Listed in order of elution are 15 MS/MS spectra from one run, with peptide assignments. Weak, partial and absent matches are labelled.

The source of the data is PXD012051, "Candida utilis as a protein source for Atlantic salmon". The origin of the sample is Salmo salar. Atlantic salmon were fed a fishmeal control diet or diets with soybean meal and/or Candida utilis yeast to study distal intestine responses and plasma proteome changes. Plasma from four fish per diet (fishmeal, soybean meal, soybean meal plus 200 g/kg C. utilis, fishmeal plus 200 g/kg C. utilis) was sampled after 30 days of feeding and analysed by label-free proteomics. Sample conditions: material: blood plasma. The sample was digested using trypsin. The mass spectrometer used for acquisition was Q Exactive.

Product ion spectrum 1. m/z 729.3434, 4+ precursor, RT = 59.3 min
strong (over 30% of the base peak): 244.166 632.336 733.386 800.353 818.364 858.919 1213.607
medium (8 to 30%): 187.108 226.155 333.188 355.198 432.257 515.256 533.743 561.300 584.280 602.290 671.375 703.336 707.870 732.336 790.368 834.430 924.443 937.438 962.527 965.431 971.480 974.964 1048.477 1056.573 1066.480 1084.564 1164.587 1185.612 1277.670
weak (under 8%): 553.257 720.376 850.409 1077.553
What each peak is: y3 at 333.188; y4 at 432.257; b5 at 515.256; b10^2 at 533.743; y5 at 561.300; b6-H2O at 584.280; b6 at 602.290; y6 at 632.336; y13^2 at 707.870; y7 at 733.386; a8 at 790.368; b8-H2O at 800.353; b8 at 818.364; y8 at 834.430; y16-NH3^2 at 850.409; y16^2 at 858.919; y17^2 at 924.443; a9 at 937.438; y9 at 962.527; b9 at 965.431; y18^2 at 974.964; b10-H2O at 1048.477; b10 at 1066.480; y10 at 1077.553; y11 at 1164.587; y12 at 1277.670
Interpretation: RAETGSESFTMGMNHLSDKTTAEVTGR via the M+1 peak, probability 99%
Neutral mass: 2913.344 Da (M+1 peak)

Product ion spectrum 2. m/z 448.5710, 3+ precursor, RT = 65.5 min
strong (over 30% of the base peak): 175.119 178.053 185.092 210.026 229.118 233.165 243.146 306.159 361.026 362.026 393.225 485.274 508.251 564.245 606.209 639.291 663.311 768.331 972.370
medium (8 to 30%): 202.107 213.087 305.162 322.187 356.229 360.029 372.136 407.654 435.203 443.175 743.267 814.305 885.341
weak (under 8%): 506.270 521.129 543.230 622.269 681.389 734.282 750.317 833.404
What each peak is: y1 at 175.119; b2 at 243.146; y2 at 306.159; b3 at 356.229; y3 at 435.203; b4 at 485.274; y4 at 564.245; y5 at 663.311; b6 at 681.389
Interpretation: (+43.01)-AKIEPVVEEMR, probability 80% / AK(+43.01)IEPVVEEMR, probability 5%
Neutral mass: 1342.691 Da

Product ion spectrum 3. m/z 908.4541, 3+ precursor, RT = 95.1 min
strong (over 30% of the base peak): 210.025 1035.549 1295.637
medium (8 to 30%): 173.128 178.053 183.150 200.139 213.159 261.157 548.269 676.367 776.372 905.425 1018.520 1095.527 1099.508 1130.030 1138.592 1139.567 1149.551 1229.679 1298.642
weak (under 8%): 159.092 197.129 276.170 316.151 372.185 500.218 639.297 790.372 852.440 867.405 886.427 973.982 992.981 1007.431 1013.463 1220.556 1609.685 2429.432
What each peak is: y2 at 261.157; b2 at 276.170; y3-H2O at 372.185; y5 at 548.269; b6 at 676.367; y7 at 776.372; y8 at 905.425; b16^2 at 973.982; y9 at 1018.520; y10 at 1149.551
Interpretation: KFSVVDQEKIDHFMLELDGTENK via the M+1 peak, probability 90%
Neutral mass: 2722.340 Da (M+1 peak)

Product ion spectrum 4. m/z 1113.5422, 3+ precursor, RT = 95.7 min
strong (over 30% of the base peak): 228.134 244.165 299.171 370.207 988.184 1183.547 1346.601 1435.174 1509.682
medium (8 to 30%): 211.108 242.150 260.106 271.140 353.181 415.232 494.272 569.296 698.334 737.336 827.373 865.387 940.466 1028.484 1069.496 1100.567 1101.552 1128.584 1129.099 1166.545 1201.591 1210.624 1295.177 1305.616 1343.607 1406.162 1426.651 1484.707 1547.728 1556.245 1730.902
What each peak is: b2-NH3 at 211.108; b2 at 228.134; internal-AAV at 242.150; y2 at 244.165; internal-QAA at 271.140; b3 at 299.171; b4-NH3 at 353.181; b4 at 370.207; y4 at 415.232; y11 at 1305.616; y27-H2O^2 at 1426.651; y30-NH3^2 at 1547.728; y30^2 at 1556.245
Interpretation: VQAAVGPMTESLGQGQGQAAKDYIEELQGNPK and an aluminium ion in place of three protons (+23.958 Da), position not fixed by the fragments, probability 40%
Neutral mass: 3337.605 Da

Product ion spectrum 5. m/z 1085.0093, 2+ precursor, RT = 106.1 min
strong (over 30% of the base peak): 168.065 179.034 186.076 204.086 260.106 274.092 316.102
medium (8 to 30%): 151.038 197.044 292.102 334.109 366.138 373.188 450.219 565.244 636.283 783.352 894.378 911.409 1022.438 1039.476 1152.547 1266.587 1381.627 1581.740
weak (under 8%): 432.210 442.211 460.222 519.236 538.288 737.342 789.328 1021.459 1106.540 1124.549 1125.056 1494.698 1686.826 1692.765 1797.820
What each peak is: b2 at 260.106; b3 at 373.188; y4-H2O at 432.210; b4-H2O at 442.211; y4 at 450.219; b4 at 460.222; y5 at 565.244; y6 at 636.283; y7 at 783.352; y8-NH3 at 894.378; y8 at 911.409; y9-H2O at 1021.459; y9-NH3 at 1022.438; y9 at 1039.476; y10 at 1152.547; y11 at 1266.587; y12 at 1381.627; y13 at 1494.698; y14 at 1581.740; y15-NH3 at 1692.765
Interpretation: MQLSQSLDNLQQFADS(+27.99)TSK, probability 35% / MQLSQSLDNLQQFADSTS(+27.99)K, probability 35% / MQLSQSLDNLQQFADST(+27.99)SK, probability 15%
Neutral mass: 2168.004 Da

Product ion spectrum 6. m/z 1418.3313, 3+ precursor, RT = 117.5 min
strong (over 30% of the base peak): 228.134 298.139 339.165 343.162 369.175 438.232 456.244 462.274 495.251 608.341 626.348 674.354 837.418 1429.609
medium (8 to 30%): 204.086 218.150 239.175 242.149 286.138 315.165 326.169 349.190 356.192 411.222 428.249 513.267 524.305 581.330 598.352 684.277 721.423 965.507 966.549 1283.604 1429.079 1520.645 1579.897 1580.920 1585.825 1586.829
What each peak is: y2 at 218.150; internal-IGG at 228.134; internal-EPA at 298.139; internal-PDL at 326.169; internal-AEAA at 343.162; y3 at 349.190; internal-QVQ at 356.192; internal-PAEA at 369.175; y4 at 462.274; y6 at 674.354; y7 at 837.418; y8 at 965.507
Interpretation: DVIGGGLIQVQVQEPAEAAGDYC(+57.02)TSYTDC(+57.02)STKYPDLMAK via the M+2 peak, probability 55%
Neutral mass: 4251.972 Da (M+2 peak)

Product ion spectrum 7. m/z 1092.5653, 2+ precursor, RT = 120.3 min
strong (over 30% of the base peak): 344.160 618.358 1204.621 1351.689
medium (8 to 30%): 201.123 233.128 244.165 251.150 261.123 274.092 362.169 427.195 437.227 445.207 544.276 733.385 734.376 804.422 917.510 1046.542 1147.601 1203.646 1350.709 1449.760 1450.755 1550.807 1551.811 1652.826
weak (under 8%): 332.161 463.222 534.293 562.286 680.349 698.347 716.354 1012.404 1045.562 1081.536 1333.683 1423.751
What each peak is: b2 at 201.123; internal-PY-CO at 233.128; a3 at 244.165; internal-PY at 261.123; internal-APY at 332.161; internal-PYT-H2O at 344.160; internal-PYT at 362.169; internal-PYTT at 463.222; internal-PYTTV at 562.286; y6 at 618.358; b7-H2O at 716.354; y7 at 733.385; b7 at 734.376; y8 at 804.422; y9 at 917.510; y10 at 1046.542; y11 at 1147.601; y12 at 1204.621; y13-H2O at 1333.683; y13 at 1351.689; y14 at 1450.755; y15 at 1551.811
Interpretation: SLAPYTTVFGTQ(+0.98)LADATATVR, probability 95%
Neutral mass: 2183.116 Da

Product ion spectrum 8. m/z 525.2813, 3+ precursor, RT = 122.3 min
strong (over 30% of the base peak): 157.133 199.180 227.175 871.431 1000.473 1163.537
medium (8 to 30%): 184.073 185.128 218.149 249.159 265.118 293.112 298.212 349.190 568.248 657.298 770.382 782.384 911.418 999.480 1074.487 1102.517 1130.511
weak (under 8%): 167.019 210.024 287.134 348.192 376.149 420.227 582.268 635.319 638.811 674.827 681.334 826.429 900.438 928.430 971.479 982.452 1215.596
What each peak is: internal-LA-CO at 157.133; internal-LA at 185.128; a2 at 199.180; y2 at 218.149; b2 at 227.175; internal-SQA at 287.134; b3 at 298.212; internal-ALY at 348.192; y3 at 349.190; y4 at 420.227; y10^2 at 582.268; y6 at 635.319; y11^2 at 638.811; b7 at 826.429; y9 at 1000.473; y10 at 1163.537
Interpretation: LLALYETISQAMKA + a sodium ion in place of a proton (+21.982 Da) (site open), probability 90%
Neutral mass: 1572.822 Da

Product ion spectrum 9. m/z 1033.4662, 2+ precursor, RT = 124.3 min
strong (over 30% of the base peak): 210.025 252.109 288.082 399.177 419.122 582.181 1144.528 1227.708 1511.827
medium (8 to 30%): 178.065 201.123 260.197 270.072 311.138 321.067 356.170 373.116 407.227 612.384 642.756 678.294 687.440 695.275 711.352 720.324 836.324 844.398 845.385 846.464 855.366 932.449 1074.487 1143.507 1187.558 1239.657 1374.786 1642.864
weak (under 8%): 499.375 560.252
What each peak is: b3-H2O at 270.072; b3 at 288.082; y3 at 407.227; b4 at 419.122; b5 at 582.181; b6 at 695.275; y7 at 932.449; y9 at 1144.528
Interpretation: (+27.99)-DSGMYLVQPDSFYQPYK, probability 40%
Neutral mass: 2064.918 Da

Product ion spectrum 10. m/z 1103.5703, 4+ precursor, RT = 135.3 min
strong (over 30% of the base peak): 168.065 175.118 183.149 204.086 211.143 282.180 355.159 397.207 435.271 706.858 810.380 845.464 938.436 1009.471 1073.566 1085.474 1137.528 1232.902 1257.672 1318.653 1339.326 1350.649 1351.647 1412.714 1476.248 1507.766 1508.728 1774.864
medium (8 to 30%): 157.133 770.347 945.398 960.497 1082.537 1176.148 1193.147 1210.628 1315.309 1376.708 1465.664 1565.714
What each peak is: a2 at 157.133; y1 at 175.118; b3 at 282.180; internal-PLAD at 397.207; y3 at 435.271; y6 at 810.380; y7 at 938.436; y8 at 1009.471; y9 at 1137.528; y11 at 1350.649; y11 M+1 at 1351.647; y12 at 1465.664; y26^2 at 1507.766; y15 at 1774.864
Interpretation: LAPLADNMQAQLKPLAENM(+15.99)QAQLKPLVDNVQAQMEDLFR via the M+3 peak, probability 45% / LAPLADNM(+15.99)QAQLKPLAENMQAQLKPLVDNVQAQMEDLFR via the M+3 peak, probability 15% / LAPLADN(+0.98)MQAQLKPLAENM(+15.99)QAQLKPLVDNVQAQMEDLFR via the M+2 peak, probability 15% / LAPLADNMQAQLKPLAEN(+0.98)M(+15.99)QAQLKPLVDNVQAQMEDLFR via the M+2 peak, probability 5%
Neutral mass: 4410.252 Da (M+3 peak)

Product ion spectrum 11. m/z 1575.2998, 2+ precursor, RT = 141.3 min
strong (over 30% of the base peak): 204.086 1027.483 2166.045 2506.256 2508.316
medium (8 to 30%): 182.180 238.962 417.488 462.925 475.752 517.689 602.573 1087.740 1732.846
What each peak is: y9 at 1027.483; b16 at 1732.846; y19 at 2166.045; y22 at 2506.256
Interpretation: DSAQKLVQLPTTTDSFLYLGAEYMSTIR via the M+1 peak, probability 60%
Neutral mass: 3148.585 Da (M+1 peak)

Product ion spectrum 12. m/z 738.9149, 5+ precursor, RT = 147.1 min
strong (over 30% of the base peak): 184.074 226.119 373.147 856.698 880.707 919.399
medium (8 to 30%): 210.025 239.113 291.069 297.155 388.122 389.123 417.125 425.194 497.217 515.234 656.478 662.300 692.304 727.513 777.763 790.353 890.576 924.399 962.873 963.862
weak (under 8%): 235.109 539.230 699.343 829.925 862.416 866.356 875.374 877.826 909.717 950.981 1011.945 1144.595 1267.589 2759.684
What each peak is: internal-PQA at 297.155; b5-H2O at 497.217; b5 at 515.234; y4 at 539.230; b6 at 662.300; y13^2 at 777.763; b7 at 790.353; b16-NH3^2 at 875.374; y15^2 at 877.826; b8 at 919.399; y17^2 at 962.873
Interpretation: MPQASFQEMGGM(+15.99)VDKIVATVAPC(+57.02)C(+57.02)SGDMVTC(+57.02)MK with a potassium ion in place of a proton (+37.956 Da); the site is not settled, probability 30% / MPQASFQEM(+15.99)GGMVDKIVATVAPC(+57.02)C(+57.02)SGDMVTC(+57.02)MK and a potassium ion in place of a proton (+37.956 Da), position not fixed by the fragments, probability 10%
Neutral mass: 3689.538 Da

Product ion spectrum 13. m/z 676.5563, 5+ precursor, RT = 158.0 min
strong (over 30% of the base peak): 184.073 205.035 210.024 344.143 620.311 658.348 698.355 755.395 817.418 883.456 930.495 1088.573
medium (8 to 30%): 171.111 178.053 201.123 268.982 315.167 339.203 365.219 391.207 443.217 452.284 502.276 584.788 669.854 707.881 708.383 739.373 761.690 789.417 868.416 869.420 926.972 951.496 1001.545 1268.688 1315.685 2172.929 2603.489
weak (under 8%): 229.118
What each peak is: internal-IG at 171.111; internal-LS at 201.123; internal-ID at 229.118; internal-GGLS at 315.167; internal-IDD at 344.143; y3 at 365.219; internal-DDLV at 443.217; y4 at 502.276; b12^2 at 584.788; b13^2 at 620.311; y13^2 at 658.348; b14^2 at 669.854; b15^2 at 698.355; y14^2 at 707.881; y14^2 M+1 at 708.383; b7 at 755.395; y7 at 817.418; b9 at 883.456; y8 at 930.495; y9 at 1001.545; y10 at 1088.573; y13 at 1315.685
Interpretation: KHGSTIMGAIGN(+0.98)AVGLIDDLVGGLSALSDLHAFK, probability 85%
Neutral mass: 3377.745 Da

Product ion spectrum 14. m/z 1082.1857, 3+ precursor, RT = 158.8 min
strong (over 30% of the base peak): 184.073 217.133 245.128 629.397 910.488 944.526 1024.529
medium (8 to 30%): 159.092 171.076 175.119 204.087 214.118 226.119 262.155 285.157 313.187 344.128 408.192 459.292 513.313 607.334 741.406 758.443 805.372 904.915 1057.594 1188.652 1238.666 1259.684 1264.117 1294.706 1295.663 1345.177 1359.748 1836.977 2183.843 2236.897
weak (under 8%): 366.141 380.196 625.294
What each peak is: imm(W) at 159.092; internal-GLN at 285.157; internal-NVV at 313.187; b3 at 344.128; internal-PFY at 408.192; y4 at 459.292; y6 at 629.397; y7-NH3 at 741.406; y7 at 758.443; y8 at 944.526; y9 at 1057.594; y10 at 1188.652; y11 at 1259.684
Interpretation: DMPFYGGLC(+57.02)AFM(+15.99)HSGPVVAMIWEGLNVVK via the M+3 peak, probability 75% / DM(+15.99)PFYGGLC(+57.02)AFMHSGPVVAMIWEGLNVVK via the M+3 peak, probability 5%
Neutral mass: 3243.535 Da (M+3 peak)

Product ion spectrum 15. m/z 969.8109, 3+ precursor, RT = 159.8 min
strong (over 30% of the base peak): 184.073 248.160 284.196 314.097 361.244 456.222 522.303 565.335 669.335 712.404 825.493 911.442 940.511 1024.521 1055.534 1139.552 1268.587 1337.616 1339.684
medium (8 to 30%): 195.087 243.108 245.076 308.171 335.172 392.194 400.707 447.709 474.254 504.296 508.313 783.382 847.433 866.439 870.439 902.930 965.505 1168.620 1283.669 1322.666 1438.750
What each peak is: b2 at 195.087; internal-NQ at 243.108; internal-DE at 245.076; y2 at 248.160; b3 at 308.171; y3 at 361.244; b5-H2O at 504.296; y4 at 508.313; b5 at 522.303; y5 at 565.335; y6 at 712.404; y7 at 825.493; y8 at 940.511; y9 at 1055.534; y10 at 1168.620; y12-NH3 at 1322.666; y12 at 1339.684; y13 at 1438.750
Interpretation: HGITIM(+57.02)NQIDEC(+57.02)VGNLDDLFGFLTK, probability 45% / HGITIMNQIDE(+57.02)C(+57.02)VGNLDDLFGFLTK, probability 20% / HGITIMNQID(+57.02)EC(+57.02)VGNLDDLFGFLTK, probability 5%
Neutral mass: 2906.411 Da